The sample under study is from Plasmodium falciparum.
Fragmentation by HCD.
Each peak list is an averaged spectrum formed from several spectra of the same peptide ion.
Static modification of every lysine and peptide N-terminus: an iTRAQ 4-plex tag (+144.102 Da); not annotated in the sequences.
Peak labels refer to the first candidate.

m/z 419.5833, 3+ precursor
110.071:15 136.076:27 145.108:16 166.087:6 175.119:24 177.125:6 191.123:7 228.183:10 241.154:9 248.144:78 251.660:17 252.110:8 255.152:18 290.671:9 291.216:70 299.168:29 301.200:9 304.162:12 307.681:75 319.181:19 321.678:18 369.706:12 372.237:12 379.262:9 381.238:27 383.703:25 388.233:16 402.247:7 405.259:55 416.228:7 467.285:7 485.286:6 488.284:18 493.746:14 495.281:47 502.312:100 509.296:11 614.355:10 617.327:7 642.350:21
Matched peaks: y1+ +K 291.216, y2+ +N 405.259, y3+ +P 502.312, y3++ 251.660, b2+ +VH 381.238, b2++ 191.123, b3+ +N 495.281, b3++ 248.144, b4+ +F 642.350, b4++ 321.678, y2-NH3+ 388.233, y3-NH3+ 485.286, b5-NH3++ 369.706, a3+ 467.285, a4+ 614.355, int HN 252.110, immonium H 110.071, intact tag 145.108
Candidate: VHNFLPNK [high]
Formula: C53[13C]6H93N15[15N]2O13
Calculated mass: 1255.7281 Da
Explained intensity: 59%
Stretches of unproven order: V1-H2